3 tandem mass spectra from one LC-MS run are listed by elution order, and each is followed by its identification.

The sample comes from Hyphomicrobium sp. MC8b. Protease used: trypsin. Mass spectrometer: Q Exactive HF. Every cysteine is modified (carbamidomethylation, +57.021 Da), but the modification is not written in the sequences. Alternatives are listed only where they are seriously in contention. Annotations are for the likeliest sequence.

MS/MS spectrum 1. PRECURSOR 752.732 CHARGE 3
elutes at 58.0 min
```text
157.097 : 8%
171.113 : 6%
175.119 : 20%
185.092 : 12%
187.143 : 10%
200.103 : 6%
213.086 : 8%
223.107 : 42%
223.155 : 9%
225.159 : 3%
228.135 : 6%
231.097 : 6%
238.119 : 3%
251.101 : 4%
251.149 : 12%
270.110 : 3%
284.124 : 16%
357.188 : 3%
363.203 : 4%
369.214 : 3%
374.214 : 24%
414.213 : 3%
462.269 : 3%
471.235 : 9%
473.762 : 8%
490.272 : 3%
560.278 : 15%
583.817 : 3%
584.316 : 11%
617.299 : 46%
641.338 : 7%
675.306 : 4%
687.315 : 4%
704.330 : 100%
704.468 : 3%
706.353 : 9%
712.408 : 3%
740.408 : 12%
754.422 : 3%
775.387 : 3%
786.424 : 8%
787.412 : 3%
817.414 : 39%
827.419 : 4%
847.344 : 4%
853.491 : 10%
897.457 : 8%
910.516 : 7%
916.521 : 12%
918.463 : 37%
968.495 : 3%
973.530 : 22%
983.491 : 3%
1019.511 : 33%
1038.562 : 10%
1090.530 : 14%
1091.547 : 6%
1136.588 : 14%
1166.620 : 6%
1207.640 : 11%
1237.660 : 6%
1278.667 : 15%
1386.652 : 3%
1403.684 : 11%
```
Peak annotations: b(2) (157.097), GL internal (171.113), y(1) (175.119), QA internal (200.103), IH-CO internal (223.155), GLG internal (228.135), IH internal (251.149), y(3)-NH3 (357.188), y(3) (374.214), YIH internal (414.213), GYIH internal (471.235), y(5) (560.278), b(11) 2+ (583.817), y(6) (617.299), y(7) (704.330), a(7) (712.408), b(7) (740.408), y(8) (817.414), y(16) 2+ (827.419), b(8) (853.491), b(9) (910.516), y(9) (918.463), b(20)-H2O 2+ (968.495), y(10) (1019.511), b(10) (1038.562), b(11) (1166.620), b(12) (1237.660), y(14)-NH3 (1386.652), y(14) (1403.684)
Candidate: VGLGYIHIGQQATTLSGGEAQR [99%]
Mods: none
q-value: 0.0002

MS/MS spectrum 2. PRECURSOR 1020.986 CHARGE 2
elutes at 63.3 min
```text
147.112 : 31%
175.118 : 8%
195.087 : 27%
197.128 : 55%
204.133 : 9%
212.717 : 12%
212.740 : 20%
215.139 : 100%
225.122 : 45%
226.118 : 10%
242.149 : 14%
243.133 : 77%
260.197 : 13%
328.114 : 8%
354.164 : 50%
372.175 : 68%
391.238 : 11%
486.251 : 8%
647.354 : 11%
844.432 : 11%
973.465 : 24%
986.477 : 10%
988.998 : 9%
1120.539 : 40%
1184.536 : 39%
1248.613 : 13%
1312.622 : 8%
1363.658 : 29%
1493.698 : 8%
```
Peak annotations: y(1) (147.112), a(2) (215.139), b(2)-H2O (225.122), b(2) (243.133), y(2) (260.197), b(3)-H2O (354.164), b(3) (372.175), y(3) (391.238), LEDK internal (486.251), y(6) (647.354), y(8)-CH4SO (844.432), b(8)-H2O (986.477), y(10)-CH4SO (1120.539), y(10) (1184.536), y(11) (1312.622), y(12)-CH4SO (1363.658)
Candidate: EIELEDKFENM[Oxidation]GAQMLK [98%]
Mods: oxidation on M11
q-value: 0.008

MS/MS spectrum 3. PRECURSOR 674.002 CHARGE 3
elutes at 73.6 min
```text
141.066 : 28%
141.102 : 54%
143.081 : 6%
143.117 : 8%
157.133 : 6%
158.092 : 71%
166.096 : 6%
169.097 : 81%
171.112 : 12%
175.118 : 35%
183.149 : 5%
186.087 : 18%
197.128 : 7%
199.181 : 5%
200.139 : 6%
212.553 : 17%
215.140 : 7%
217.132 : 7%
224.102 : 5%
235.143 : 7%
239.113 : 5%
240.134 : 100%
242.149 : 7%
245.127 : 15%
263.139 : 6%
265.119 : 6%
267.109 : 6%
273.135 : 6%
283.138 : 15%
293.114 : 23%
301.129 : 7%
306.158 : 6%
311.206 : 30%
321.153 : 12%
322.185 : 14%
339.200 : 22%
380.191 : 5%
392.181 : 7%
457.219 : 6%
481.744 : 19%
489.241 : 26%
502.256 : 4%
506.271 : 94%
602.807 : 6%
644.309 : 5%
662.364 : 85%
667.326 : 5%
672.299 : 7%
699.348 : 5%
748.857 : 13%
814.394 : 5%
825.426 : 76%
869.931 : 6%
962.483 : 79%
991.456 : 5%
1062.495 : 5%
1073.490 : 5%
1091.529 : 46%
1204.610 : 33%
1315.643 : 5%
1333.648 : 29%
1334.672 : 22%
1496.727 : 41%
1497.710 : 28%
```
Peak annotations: AP-CO internal (141.102), AA internal (143.081), AV-CO internal (143.117), a(2) (158.092), AP internal (169.097), AV internal (171.112), y(1) (175.118), b(2) (186.087), VP internal (197.128), VY-CO internal (235.143), EH-CO internal (239.113), APA internal (240.134), AAV internal (242.149), y(2)-NH3 (245.127), VY internal (263.139), YE-CO internal (265.119), EH internal (267.109), HY-CO internal (273.135), b(3) (283.138), YE internal (293.114), HY internal (301.129), PAAV internal (339.200), LEH internal (380.191), VYE internal (392.181), HYGV internal (457.219), y(8) 2+ (481.744), y(4)-NH3 (489.241), y(4) (506.271), y(10) 2+ (602.807), y(6) (662.364), y(11) 2+ (667.326), y(12) 2+ (748.857), y(7) (825.426), y(8) (962.483), y(9) (1091.529), y(10) (1204.610), y(11)-H2O (1315.643), y(11) (1333.648), y(12) (1496.727), b(14)-NH3 (1497.710)
Candidate: NAPAAVYELEHYGVPFSR [99%]
Mods: none
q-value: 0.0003
From protein: Succinate dehydrogenase flavoprotein subunit (SAMN04488557_3287, A0A1I7NSN5)